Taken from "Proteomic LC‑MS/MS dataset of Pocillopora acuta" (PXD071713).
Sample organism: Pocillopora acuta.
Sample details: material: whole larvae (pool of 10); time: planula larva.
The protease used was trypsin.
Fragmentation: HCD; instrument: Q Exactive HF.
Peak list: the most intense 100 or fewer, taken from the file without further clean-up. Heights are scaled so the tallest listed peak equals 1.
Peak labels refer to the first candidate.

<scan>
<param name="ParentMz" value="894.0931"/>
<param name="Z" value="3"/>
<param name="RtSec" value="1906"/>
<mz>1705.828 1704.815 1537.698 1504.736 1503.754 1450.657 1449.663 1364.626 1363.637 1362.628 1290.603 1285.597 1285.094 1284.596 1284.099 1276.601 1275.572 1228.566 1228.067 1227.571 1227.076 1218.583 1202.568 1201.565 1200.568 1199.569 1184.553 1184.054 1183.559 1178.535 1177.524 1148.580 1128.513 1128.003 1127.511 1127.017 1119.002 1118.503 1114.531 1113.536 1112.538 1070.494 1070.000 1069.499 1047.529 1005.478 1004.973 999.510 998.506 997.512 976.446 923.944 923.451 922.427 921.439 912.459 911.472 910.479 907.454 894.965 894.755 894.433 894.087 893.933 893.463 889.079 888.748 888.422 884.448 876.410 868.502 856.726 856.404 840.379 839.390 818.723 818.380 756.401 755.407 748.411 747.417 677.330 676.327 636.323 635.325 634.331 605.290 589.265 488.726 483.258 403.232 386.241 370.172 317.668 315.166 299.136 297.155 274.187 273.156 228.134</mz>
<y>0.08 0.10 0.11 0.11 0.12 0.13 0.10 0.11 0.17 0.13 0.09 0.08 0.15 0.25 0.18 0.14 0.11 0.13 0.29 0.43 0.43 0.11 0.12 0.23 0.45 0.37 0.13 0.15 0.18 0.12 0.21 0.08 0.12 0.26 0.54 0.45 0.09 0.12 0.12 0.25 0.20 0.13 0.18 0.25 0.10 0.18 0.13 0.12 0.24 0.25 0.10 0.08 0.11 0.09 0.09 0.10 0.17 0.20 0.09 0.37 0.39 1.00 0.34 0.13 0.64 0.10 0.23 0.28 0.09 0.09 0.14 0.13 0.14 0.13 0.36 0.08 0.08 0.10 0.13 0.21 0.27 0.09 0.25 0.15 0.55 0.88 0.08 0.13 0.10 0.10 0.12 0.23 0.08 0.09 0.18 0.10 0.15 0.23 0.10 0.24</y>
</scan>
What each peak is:
y2	274.187
y3	403.232
y5	605.290
y6	676.327
y7	839.390
y8	976.446
y8++	488.726
y10	1177.524
y10++	589.265
y16++	923.451
y17++	1004.973
y18++	1069.499
y19++	1127.017
y20++	1183.559
y21++	1227.076
y21+++	818.380
y22++	1284.099
b2	228.134
b3	315.166
b13	1503.754
b15	1704.815
b16++	921.439
y19-NH3++	1118.503
y22-NH3++	1275.572
b3-H2O	297.155
p-NH3+++	888.422
p+++	894.087
y6 iso1	677.330
y17++ iso1	1005.478
y18++ iso1	1070.000
y18++ iso2	1070.494
y19-NH3++ iso1	1119.002
y19++ iso1	1127.511
y19++ iso2	1128.003
y19++ iso3	1128.513
y10 iso1	1178.535
y20++ iso1	1184.054
y20++ iso2	1184.553
y21++ iso1	1227.571
y21++ iso2	1228.067
y21++ iso3	1228.566
y22++ iso1	1284.596
y22++ iso2	1285.094
y22++ iso3	1285.597
b15 iso1	1705.828
What it could be:
1. INSIDEYANRLVDSNHYASDEVR 99%
Chemical formula: C113H174N34O42 | Precursor error: +1.9 ppm | Observed mass: 2679.257 Da | Stretches of unproven order: A8-D13, S14-N15, S19-D20, V22-R23